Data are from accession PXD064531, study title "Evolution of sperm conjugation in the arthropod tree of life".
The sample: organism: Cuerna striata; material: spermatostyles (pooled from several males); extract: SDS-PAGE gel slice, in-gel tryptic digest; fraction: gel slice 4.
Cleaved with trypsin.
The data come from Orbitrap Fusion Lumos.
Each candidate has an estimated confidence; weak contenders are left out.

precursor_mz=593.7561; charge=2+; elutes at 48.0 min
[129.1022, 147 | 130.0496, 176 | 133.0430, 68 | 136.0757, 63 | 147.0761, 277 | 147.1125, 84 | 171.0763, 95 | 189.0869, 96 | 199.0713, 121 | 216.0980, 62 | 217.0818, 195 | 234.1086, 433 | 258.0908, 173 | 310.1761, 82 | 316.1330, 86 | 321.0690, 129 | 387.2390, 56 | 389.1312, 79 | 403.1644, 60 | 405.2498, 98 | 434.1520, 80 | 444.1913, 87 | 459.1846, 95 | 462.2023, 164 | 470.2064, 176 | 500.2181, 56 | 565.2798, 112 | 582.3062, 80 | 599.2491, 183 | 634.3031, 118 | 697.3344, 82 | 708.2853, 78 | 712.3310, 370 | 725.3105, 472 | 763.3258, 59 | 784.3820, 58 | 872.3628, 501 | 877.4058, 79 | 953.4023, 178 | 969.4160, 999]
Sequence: KYIC(cam)C(cam)PMSQ
Assignment confidence: very high
Modified residues: carbamidomethylation on C4 and carbamidomethylation on C5; Elemental formula: C49H79N13O15S3; Backbone bonds with an ion: 5 of 8; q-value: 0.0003; Measured neutral mass: 1185.498 Da; Order taken from the database: K1-I3, P6-M7
Interpreted peaks:
mz,ion
130.0496,y1-NH3
133.0430,immonium C(cam)
136.0757,immonium Y
147.0761,y1
216.0980,y2-H2O
217.0818,y2-NH3
234.1086,y2
316.1330,internal PMS
387.2390,b3-H2O
389.1312,internal C(cam)PM
405.2498,b3
434.1520,internal IC(cam)C(cam)
444.1913,y4-H2O
462.2023,y4
565.2798,b4
708.2853,b5-NH3
725.3105,b5
953.4023,b7